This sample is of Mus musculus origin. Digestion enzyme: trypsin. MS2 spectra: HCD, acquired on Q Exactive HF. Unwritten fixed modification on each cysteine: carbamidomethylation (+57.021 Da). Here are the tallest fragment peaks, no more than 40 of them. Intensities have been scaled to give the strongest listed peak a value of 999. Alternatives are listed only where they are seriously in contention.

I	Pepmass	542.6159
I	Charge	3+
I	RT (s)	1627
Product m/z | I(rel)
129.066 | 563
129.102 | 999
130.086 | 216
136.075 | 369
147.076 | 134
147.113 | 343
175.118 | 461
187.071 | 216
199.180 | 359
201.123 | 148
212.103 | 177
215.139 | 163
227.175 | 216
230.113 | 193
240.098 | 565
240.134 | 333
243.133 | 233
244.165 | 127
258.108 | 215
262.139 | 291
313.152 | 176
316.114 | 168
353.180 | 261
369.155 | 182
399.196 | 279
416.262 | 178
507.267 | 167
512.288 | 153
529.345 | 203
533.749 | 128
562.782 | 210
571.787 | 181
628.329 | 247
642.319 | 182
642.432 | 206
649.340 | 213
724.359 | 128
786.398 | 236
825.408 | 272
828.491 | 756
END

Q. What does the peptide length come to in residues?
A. 13 amino acid residues.

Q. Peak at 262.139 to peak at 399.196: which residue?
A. The gap amounts to 137.057; the matching residue is histidine (H) at residue mass 137.059.

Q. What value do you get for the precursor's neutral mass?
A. 1624.826 Da = 3 × (m/z − 1.00728).

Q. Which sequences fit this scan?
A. EQLLEVQHHLHDK
Confidence in the match: 0.99

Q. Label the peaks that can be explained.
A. y1-H2O (129.102); y1-NH3 (130.086); y1 (147.113); a2 (230.113); b2-H2O (240.098); b2 (258.108); y2 (262.139); b3-H2O (353.180); y3 (399.196); y8++ (507.267); y9-H2O++ (562.782); y9++ (571.787); y10++ (628.329); y5 (649.340); y6 (786.398)